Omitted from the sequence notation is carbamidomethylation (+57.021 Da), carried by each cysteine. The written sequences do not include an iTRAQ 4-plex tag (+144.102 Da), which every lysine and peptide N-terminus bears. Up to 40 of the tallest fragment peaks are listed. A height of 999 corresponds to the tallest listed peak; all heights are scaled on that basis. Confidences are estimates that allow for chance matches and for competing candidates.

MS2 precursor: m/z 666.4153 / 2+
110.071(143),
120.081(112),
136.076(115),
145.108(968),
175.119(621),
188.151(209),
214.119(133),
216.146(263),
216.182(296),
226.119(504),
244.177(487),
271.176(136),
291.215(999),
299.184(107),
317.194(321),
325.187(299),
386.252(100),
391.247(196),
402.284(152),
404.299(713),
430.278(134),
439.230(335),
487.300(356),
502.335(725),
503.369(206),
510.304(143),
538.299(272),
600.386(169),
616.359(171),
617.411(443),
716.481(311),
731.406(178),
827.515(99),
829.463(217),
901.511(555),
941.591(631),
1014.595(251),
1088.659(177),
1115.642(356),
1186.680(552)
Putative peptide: VFPQVNVIK
Assignment confidence: almost certain, 99%
Calculated mass: 1330.8216 Da | Mass error: -4.2 ppm | Explained intensity: 54% | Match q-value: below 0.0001 | From protein: Alpha-N-acetylglucosaminidase (Naglu, O88325) | Protein positions: 254-262 | Residues whose order the peaks leave open: P3-Q4
Ion assignments:
| m/z | ion |
|---|---|
| 291.215 | y1 |
| 145.108 | whole tag |
| 404.299 | y2 |
| 941.591 | y7 |
| 244.177 | b1 |
| 617.411 | y4 |
| 439.230 | int(PQVN) |
| 716.481 | y5 |
| 325.187 | int(PQV) |
| 216.182 | a1 |
| 538.299 | int(PQVNV) |
| 829.463 | b6 |
| 503.369 | y3 |
| 391.247 | b2 |
| 1088.659 | y8 |
| 616.359 | b4 |
| 600.386 | y4-NH3 |
| 120.081 | immonium F |
| 827.515 | y6-NH3 |

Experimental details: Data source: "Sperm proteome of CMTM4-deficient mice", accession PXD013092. Sample origin: Mus musculus. Recorded for this sample: material: sperm; itraq mix: Cmtm4 knockout and wild type. Protein cleavage by trypsin. Acquired on Q Exactive.